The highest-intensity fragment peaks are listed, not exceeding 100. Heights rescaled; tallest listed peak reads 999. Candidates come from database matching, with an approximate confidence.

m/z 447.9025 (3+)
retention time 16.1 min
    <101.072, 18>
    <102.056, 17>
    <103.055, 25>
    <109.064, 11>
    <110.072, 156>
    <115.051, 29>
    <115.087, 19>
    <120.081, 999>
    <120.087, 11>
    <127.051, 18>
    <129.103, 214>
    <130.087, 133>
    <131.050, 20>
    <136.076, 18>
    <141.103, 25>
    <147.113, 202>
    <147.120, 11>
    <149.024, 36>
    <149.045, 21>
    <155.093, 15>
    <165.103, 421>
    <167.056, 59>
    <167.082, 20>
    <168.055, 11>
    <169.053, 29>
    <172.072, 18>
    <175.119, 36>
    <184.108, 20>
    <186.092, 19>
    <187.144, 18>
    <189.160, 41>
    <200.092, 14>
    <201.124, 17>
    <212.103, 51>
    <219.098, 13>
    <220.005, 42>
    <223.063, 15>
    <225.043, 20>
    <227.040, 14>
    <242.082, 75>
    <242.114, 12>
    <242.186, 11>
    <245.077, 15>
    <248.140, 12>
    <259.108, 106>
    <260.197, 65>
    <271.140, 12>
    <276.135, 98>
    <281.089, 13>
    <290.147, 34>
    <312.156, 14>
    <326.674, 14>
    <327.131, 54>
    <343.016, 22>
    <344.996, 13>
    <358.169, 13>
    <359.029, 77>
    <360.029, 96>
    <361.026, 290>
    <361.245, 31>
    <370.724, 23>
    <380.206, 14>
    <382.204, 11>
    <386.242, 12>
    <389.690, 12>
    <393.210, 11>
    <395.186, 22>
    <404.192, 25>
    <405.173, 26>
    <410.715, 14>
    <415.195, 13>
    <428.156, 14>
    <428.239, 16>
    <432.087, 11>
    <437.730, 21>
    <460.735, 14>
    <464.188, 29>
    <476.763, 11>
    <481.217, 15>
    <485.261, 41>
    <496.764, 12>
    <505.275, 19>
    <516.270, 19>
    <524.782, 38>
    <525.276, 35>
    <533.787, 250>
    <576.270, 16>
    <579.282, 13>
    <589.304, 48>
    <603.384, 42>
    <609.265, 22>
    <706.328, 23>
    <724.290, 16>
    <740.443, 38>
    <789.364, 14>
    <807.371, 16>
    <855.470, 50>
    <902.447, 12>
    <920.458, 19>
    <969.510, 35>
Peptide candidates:
#1 FQPNDHK[GG]TIK (confident)
Modified residues: a diglycine remnant of ubiquitin on K7
Precursor error: +1.5 ppm
Intensity explained: 57%
Backbone bonds with an ion: 8 of 9
From protein: Mitogen-activated protein kinase kinase kinase 4 (MAP3K4, Q9Y6R4)
Taxon: Homo sapiens
Measured neutral mass: 1340.686 Da
Identified fragments:
  120.081 Imm-F
  533.787 y8^2
  129.103 y1-18
  147.113 y1
  110.072 Imm-H
  130.087 y1-17
  259.108 b2-17
  276.135 b2
  260.197 y2
  327.131 int. PND
  212.103 int. PN
  855.470 y6
  589.304 y9-17^2
  603.384 y4
  485.261 y7^2
  740.443 y5
  524.782 y8-18^2
  525.276 y8-17^2
  969.510 y7
  361.245 y3
  464.188 int. PNDH
  706.328 int. PNDHK[GG]
  370.724 y5^2
  184.108 int. PN-28
  101.072 Imm-Q
  428.239 y6^2
  807.371 int. PNDHK[GG]T
  380.206 int. HK[GG]
  248.140 a2
  242.186 y2-18

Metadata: The sample was taken from Homo sapiens. Peptides were generated by digestion with trypsin. Note that the data were acquired on Q Exactive with HCD fragmentation.